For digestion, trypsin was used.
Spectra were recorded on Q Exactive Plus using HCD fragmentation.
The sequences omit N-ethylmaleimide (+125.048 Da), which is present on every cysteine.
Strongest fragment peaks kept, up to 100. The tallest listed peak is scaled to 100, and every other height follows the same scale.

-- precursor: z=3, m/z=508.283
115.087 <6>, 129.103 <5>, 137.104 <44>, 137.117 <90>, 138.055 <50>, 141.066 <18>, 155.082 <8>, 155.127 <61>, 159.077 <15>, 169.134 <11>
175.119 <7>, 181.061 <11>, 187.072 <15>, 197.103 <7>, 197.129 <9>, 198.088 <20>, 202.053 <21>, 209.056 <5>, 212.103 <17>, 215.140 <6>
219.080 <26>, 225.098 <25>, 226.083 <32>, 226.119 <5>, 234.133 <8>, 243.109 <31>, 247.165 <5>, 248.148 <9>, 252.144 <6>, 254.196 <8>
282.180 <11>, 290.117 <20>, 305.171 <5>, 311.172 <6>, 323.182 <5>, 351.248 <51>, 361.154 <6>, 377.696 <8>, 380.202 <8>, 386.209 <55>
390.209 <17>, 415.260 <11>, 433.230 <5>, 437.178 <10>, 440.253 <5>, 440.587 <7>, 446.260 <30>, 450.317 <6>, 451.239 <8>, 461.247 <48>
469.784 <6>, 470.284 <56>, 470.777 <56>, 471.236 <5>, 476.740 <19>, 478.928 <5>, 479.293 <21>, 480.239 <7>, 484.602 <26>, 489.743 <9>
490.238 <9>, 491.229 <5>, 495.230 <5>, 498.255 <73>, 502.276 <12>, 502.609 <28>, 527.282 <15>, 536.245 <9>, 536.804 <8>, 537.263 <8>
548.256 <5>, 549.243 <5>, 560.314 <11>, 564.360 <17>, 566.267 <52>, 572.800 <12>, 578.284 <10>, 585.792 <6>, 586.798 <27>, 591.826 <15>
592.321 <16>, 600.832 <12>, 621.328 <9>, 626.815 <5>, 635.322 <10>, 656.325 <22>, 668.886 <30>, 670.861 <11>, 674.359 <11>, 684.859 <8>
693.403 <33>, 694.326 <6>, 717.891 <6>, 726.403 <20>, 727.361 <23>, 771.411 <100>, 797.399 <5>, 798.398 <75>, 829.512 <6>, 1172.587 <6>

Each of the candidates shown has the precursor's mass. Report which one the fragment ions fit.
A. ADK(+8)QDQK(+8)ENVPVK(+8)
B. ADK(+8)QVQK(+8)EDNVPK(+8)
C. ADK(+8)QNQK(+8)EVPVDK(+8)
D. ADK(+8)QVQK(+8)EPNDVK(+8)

A fits best.

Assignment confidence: firm, 99%
Annotated peaks:
m/z 137.117: y1-H2O
m/z 155.127: y1
m/z 159.077: a2
m/z 187.072: b2
m/z 254.196: y2
m/z 305.171: b3-H2O
m/z 311.172: int. NVP
m/z 323.182: b3
m/z 351.248: y3
m/z 380.202: int. DK(+8)Q
m/z 415.260: y7^2
m/z 433.230: b4-H2O
m/z 446.260: y11^3
m/z 450.317: y4
m/z 451.239: b4
m/z 470.284: y8-H2O^2
m/z 470.777: y8-NH3^2
m/z 471.236: b8-H2O^2
m/z 479.293: y8^2
m/z 480.239: b8^2
m/z 484.602: y12^3
m/z 495.230: int. DK(+8)QD
m/z 502.276: precursor-H2O^3
m/z 502.609: precursor-NH3^3
m/z 536.804: y9^2
m/z 537.263: b9^2
m/z 548.256: b5-H2O
m/z 549.243: b5-NH3
m/z 564.360: y5
m/z 566.267: b5
m/z 578.284: b10-NH3^2
m/z 586.798: b10^2
m/z 591.826: y10-H2O^2
m/z 592.321: y10-NH3^2
m/z 600.832: y10^2
m/z 626.815: b11-NH3^2
m/z 635.322: b11^2
m/z 668.886: y11^2
m/z 684.859: b12^2
m/z 693.403: y6
m/z 694.326: b6
m/z 717.891: y12-NH3^2
m/z 726.403: y12^2
m/z 829.512: y7
m/z 1172.587: b10